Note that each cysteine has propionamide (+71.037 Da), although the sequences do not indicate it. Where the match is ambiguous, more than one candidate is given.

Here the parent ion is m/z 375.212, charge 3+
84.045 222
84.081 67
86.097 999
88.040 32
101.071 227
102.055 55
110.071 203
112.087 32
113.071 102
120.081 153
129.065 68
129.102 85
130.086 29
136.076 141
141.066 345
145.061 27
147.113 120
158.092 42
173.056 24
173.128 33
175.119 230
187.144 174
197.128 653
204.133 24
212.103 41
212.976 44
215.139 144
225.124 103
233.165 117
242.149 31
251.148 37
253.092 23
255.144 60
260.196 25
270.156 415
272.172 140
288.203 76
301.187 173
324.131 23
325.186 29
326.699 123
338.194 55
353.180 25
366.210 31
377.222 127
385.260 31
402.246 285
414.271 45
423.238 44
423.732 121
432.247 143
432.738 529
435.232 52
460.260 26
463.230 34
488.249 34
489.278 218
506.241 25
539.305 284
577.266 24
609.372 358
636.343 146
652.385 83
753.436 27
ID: ELQTLHNLR
Probability correct: 99%
PTMs: none
Chemical formula: C48H82N16O15
Intensity explained: 55%
Bonds covered: 6 of 8
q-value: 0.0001
Measured neutral mass: 1122.614 Da
Fragment annotation:
84.045	Imm-E-H2O
86.097	Imm-L/I
101.071	Imm-Q
102.055	a1+
110.071	Imm-H
112.087	Imm-R-NH3
158.092	y1-NH3+
175.119	y1+
215.139	a2+
225.124	b2-H2O+
242.149	internal-LQ
251.148	internal-LH
270.156	y4++
288.203	y2+
326.699	y5++
353.180	b3-H2O+
377.222	y6++
402.246	y3+
432.247	y7-H2O++
432.738	y7-NH3++
489.278	y8-NH3++
539.305	y4+
652.385	y5+
753.436	y6+

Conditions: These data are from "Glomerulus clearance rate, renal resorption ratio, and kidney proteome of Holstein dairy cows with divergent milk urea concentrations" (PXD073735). Source organism: Bos taurus. Recorded for this sample: strain: German Holstein; material: kidney cortex and medulla; medium: total mixed ration, 15% crude protein. Proteins were subjected to digestion with trypsin. The mass spectrometer used for acquisition was Q Exactive HF.